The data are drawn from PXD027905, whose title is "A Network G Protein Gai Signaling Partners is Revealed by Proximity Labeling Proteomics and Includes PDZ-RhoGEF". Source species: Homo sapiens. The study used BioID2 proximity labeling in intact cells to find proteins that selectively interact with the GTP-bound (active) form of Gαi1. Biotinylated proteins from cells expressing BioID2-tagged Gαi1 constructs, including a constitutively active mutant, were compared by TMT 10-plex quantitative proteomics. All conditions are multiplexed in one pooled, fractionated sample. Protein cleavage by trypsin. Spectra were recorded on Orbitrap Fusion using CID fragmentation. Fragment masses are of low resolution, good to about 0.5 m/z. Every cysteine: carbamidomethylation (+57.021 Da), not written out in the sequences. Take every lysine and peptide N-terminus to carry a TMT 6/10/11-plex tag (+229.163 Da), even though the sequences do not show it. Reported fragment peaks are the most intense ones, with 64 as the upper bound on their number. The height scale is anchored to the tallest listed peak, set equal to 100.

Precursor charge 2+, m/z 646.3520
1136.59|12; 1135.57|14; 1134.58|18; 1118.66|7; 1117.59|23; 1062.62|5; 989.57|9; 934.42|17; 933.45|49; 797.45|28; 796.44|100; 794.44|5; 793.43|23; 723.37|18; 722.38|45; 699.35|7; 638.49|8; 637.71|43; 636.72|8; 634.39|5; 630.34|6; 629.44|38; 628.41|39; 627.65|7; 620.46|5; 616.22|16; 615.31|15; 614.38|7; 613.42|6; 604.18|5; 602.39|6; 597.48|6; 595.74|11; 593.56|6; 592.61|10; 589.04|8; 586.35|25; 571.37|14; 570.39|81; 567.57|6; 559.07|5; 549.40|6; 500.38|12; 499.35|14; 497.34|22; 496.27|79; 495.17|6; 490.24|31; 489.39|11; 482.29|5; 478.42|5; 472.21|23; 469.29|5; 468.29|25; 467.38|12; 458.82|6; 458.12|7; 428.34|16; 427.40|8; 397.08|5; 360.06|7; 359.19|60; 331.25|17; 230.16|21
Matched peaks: y4 (499.35) | y5 (570.39) | y6 (699.35) | y7 (796.44) | y8 (933.45) | y8^2 (467.38) | b1 (359.19) | b2 (496.27) | b4 (722.38) | b5 (793.43) | b7 (989.57) | b8 (1117.59) | y4-NH3 (482.29) | a1 (331.25) | a2 (468.29) | precursor-H2O^2 (637.71) | b1 iso1 (360.06) | b2 iso1 (497.34) | y5 iso1 (571.37) | b4 iso1 (723.37) | b5 iso1 (794.44) | y7 iso1 (797.45) | y8 iso1 (934.42) | b8 iso1 (1118.66)
Top candidate: EHPEAPVQR
Confidence: 0.99
Also possible: nothing close
Modified residues: only the fixed ones; Chemical formula: C53[13C]4H91N16[15N]O17; Calculated monoisotopic mass: 1290.6883 Da; Share of listed intensity explained: 61%; Organism: Homo sapiens; Observed mass: 1290.689 Da; Residues whose order the peaks leave open: P6-V7